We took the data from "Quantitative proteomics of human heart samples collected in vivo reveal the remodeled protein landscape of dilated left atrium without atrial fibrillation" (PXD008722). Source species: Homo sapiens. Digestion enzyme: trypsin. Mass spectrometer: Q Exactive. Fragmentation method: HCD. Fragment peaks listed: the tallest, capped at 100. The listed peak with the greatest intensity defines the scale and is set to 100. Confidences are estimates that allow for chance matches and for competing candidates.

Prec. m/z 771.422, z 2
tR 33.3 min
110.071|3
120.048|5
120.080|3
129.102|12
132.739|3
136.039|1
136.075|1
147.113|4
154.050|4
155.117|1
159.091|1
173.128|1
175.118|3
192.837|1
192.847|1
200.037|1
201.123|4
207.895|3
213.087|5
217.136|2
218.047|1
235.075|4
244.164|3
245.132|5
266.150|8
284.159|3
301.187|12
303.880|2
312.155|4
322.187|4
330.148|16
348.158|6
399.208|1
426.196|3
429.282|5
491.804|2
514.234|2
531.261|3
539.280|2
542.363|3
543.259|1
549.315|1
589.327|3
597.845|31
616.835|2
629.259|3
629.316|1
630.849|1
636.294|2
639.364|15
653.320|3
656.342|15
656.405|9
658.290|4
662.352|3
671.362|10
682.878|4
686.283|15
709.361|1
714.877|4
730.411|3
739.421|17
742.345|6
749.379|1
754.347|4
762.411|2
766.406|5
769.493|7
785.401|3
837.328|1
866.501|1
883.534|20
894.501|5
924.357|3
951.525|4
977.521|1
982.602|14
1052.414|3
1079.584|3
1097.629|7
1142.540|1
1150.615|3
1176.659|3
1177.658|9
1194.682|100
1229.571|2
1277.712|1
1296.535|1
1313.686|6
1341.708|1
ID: ISM(+15.99)PDVNLNLKGPK
Posterior probability: 99%
Modifications: oxidation on M3
Calculated monoisotopic mass: 1540.8283 Da
Matched intensity: 68%
From protein: Neuroblast differentiation-associated protein AHNAK (AHNAK, Q09666)
Position in protein: 2184-2197
Measured neutral mass: 1540.829 Da
Annotated peaks: 129.102 [y1-18], 147.113 [y1], 173.128 [a2], 201.123 [b2], 213.087 [PD internal], 235.075 [SM(+15.99) internal], 244.164 [y2], 284.159 [y3-17], 301.187 [y3], 312.155 [PDV internal], 330.148 [b3-18], 348.158 [b3], 426.196 [PDVN internal], 429.282 [y4], 491.804 [y9^2+], 539.280 [PDVNL internal], 542.363 [y5], 549.315 [y10^2+], 589.327 [y11-17^2+], 597.845 [y11^2+], 639.364 [y12-64^2+], 653.320 [PDVNLN internal], 656.405 [y6], 662.352 [y12-18^2+], 671.362 [y12^2+], 682.878 [y13-64^2+], 714.877 [y13^2+], 739.421 [p-64^2+], 762.411 [p-18^2+], 769.493 [y7], 866.501 [y8-17], 883.534 [y8], 982.602 [y9], 1097.629 [y10], 1177.658 [y11-17], 1194.682 [y11], 1277.712 [y12-64], 1341.708 [y12]